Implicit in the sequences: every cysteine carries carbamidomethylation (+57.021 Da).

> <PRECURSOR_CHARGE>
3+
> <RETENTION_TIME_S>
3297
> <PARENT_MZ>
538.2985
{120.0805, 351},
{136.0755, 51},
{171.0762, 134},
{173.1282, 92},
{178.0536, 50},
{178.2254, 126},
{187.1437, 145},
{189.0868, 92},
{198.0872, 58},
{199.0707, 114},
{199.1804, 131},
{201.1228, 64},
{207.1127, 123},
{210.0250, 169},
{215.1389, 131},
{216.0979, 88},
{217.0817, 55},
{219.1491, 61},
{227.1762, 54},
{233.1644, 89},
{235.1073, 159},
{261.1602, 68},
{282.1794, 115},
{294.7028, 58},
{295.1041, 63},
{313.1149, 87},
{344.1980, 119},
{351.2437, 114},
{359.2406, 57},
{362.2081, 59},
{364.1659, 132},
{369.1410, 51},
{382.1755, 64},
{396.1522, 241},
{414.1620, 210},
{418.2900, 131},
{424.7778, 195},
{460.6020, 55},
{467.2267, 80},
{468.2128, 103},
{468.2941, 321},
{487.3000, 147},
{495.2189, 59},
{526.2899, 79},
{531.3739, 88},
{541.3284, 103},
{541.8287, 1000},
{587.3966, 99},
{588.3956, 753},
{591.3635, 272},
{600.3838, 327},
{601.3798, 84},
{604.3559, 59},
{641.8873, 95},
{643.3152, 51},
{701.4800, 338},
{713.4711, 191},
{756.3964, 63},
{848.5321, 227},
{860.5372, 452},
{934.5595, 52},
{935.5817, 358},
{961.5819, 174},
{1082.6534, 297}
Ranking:
#1 ESNTVFSFLGLK(+8.01)PR(+10.01), 0.99
Modified residues: a heavy SILAC label on K12 and a heavy SILAC label on R14
Elemental formula: C61[13C]12H115N13[15N]6O21
Precursor mass error: -0.2 ppm
Bond coverage: 11 of 13
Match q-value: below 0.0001
Source protein: SH3 domain-binding glutamic acid-rich-like protein 2 (SH3BGRL2, Q9UJC5)
Measured neutral mass: 1611.874 Da
Explained peaks:
* 282.1794 = y2
* 418.2900 = y3
* 531.3739 = y4
* 588.3956 = y5
* 294.7028 = y5²⁺
* 701.4800 = y6
* 351.2437 = y6²⁺
* 424.7778 = y7²⁺
* 935.5817 = y8
* 468.2941 = y8²⁺
* 1082.6534 = y9
* 541.8287 = y9²⁺
* 591.3635 = y10²⁺
* 641.8873 = y11²⁺
* 217.0817 = b2
* 199.0707 = b2-H2O
* 313.1149 = b3-H2O
* 414.1620 = b4-H2O
* 189.0868 = a2
* 173.1282 = int TV-CO
* 198.0872 = int NT-H2O
* 201.1228 = int TV
* 207.1127 = int FS-CO
* 216.0979 = int NT
* 233.1644 = int FL-CO
* 235.1073 = int FS
* 261.1602 = int FL
* 364.1659 = int FSF-H2O
* 382.1755 = int FSF
* 120.0805 = F immonium

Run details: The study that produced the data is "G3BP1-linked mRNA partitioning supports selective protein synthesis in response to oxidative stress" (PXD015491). Sample source (organism): Homo sapiens. Experimental condition: strain: PC-3; material: cells; extract: streptavidin pull-down of APEX-biotinylated proteins; silac mix: light empty-vector APEX control and heavy APEX-G3BP1. The enzyme used for digestion was trypsin. Instrument used: Orbitrap Fusion Lumos. Fragmentation used: HCD.